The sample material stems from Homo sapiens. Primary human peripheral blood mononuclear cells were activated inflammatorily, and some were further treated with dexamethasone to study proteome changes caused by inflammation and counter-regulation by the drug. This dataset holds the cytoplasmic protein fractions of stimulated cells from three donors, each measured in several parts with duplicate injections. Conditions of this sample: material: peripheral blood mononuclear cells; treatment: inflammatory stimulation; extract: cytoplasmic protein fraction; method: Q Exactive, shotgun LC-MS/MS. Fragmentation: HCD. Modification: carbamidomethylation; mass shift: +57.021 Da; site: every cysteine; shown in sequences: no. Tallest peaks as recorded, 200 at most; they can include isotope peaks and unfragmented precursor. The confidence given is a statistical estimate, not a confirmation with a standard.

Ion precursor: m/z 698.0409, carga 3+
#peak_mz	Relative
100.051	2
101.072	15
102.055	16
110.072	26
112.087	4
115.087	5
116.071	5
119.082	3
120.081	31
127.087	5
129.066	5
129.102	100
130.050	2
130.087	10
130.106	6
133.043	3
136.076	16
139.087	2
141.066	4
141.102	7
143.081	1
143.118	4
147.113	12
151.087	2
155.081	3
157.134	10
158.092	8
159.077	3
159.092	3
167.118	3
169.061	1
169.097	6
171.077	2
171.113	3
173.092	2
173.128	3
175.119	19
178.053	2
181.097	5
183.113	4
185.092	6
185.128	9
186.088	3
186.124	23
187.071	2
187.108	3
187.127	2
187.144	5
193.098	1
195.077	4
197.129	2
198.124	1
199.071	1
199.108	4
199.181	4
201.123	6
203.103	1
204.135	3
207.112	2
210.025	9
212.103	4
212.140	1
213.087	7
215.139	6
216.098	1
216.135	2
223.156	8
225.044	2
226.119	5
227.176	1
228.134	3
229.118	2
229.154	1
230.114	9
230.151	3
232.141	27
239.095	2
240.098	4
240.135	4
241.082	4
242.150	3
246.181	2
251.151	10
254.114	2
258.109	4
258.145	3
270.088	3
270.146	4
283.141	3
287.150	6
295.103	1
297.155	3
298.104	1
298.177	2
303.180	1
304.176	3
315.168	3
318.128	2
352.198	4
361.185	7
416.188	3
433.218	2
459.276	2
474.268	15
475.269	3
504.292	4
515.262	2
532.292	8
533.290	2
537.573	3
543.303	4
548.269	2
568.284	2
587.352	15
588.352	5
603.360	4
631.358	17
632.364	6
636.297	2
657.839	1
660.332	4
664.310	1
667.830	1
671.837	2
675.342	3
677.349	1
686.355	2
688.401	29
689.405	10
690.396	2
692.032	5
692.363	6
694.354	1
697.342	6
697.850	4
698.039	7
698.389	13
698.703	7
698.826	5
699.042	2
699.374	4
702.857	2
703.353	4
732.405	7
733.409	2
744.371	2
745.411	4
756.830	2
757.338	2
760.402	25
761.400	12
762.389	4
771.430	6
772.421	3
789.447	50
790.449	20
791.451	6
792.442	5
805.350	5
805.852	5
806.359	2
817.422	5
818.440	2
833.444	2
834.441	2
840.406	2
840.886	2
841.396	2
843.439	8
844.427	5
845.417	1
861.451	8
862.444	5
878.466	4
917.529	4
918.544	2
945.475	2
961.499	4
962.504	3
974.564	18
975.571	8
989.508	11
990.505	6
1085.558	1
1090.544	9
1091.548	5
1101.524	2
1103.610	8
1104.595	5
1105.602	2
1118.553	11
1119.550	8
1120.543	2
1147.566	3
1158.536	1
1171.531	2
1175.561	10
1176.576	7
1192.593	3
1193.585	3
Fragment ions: {"175.119": "y1", "232.141": "y2", "361.185": "y3", "181.097": "y3^2+", "474.268": "y4", "587.352": "y5", "688.401": "y6", "789.447": "y7", "459.276": "y8^2+", "974.564": "y9", "1103.610": "y10", "304.176": "b2", "433.218": "b3", "532.292": "b4", "631.358": "b5", "760.402": "b6", "861.451": "b7", "989.508": "b8", "1118.553": "b9", "1175.561": "b10", "702.857": "b12^2+", "158.092": "y1-NH3", "771.430": "y7-H2O", "772.421": "y7-NH3", "543.303": "y10-H2O^2+", "287.150": "b2-NH3", "416.188": "b3-NH3", "515.262": "b4-NH3", "843.439": "b7-H2O", "844.427": "b7-NH3", "1101.524": "b9-NH3", "1158.536": "b10-NH3", "694.354": "b12-NH3^2+", "744.371": "b13-H2O^2+", "504.292": "a4", "603.360": "a5", "732.405": "a6", "692.032": "parent-H2O^3+", "698.039": "parent^3+", "159.077": "EG-CO internal", "169.061": "EG-H2O internal", "185.092": "TT-H2O internal", "186.124": "GK internal", "187.071": "EG internal", "187.144": "TI-CO internal", "197.129": "TI-H2O internal", "199.181": "II-CO internal", "201.123": "EV-CO internal", "203.103": "TT internal", "212.103": "TQ-H2O internal", "212.140": "KT-H2O internal", "215.139": "TI internal", "227.176": "II internal", "229.118": "EV internal", "230.114": "TQ internal", "230.151": "KT internal", "240.098": "QE-H2O internal", "258.109": "QE internal", "297.155": "EGK-H2O internal", "315.168": "EGK internal", "101.072": "Imm-Q", "102.055": "Imm-E", "112.087": "Imm-R-NH3", "120.081": "Imm-F", "187.127": "GK internal isotope", "475.269": "y4 isotope", "533.290": "b4 isotope", "588.352": "y5 isotope", "632.364": "b5 isotope", "689.405": "y6 isotope", "692.363": "parent-H2O^3+ isotope", "733.409": "a6 isotope", "761.400": "b6 isotope", "790.449": "y7 isotope", "791.451": "y7 2nd isotope", "975.571": "y9 isotope", "990.505": "b8 isotope", "1119.550": "b9 isotope"}
Suggested sequence: FREVVETQEGKTTIIEGR (99%)
Modifications: none
Formula: C90H150N26O31
Calculated mass: 2091.0960 Da
Precursor error: +2.3 ppm
Matched intensity: 52%
Protein: Large ribosomal subunit protein mL66 (MRPS18A, Q9NVS2)
Species: Homo sapiens
Neutral mass: 2091.101 Da
Order not shown by the fragments: F1-R2